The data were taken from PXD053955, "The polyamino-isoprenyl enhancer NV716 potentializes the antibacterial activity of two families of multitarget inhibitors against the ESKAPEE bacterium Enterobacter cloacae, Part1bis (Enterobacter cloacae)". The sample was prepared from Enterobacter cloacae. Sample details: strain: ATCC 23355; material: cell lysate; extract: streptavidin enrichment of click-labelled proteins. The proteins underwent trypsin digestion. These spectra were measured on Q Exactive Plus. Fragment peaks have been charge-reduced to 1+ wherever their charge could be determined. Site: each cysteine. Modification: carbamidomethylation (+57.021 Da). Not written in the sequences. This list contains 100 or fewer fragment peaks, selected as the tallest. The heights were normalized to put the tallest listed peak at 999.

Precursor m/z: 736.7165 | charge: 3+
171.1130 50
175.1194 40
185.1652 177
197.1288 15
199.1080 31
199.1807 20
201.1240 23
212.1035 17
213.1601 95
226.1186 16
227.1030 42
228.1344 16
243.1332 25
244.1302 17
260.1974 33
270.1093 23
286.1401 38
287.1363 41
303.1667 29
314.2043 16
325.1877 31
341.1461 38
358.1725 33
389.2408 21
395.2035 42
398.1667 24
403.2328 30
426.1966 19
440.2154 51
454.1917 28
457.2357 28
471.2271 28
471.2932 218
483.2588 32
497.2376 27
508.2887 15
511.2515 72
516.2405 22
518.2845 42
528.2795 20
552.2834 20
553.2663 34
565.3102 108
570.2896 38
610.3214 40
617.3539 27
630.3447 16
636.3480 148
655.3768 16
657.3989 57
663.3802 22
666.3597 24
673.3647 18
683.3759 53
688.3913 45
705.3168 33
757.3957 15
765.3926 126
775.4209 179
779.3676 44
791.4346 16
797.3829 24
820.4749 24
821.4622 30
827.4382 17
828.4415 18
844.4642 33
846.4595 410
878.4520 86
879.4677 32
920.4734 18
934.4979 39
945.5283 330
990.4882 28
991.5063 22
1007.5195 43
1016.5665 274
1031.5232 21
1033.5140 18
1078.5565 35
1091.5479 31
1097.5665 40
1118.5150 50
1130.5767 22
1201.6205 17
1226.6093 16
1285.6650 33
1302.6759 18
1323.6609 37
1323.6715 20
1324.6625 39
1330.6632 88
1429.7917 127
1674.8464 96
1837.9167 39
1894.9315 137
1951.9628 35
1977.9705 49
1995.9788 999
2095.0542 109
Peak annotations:
175.12,y1 +R
395.20,y3 +GY
508.29,y4 +L
565.31,y5 +G
636.35,y6 +A
765.39,y7 +E
1007.52,y9 +EL
1078.56,y10 +A
1674.85,y15
1837.92,y16 +Y
1894.93,y17 +G
1995.98,y18 +T
2095.05,y19 +V
213.16,b2 +IV
314.20,b3 +T
1031.52,b9
1130.58,b10 +V
1201.62,b11 +A
1330.66,b12 +E
990.49,y9-17
1977.97,y18-18
185.17,a2
1302.68,a12
228.13,int GLG
Top candidate: IVTGYPRDEVAELEAGLGYR 99%
Elemental formula: C98H154N26O32 | Calculated mass: 2207.1222 Da | Precursor mass error: +2.5 ppm | Cleavages seen: 15 of 19 | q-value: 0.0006 | Protein's organism: Enterobacter cloacae | Residues whose order the peaks leave open: P6-E9, G18-Y19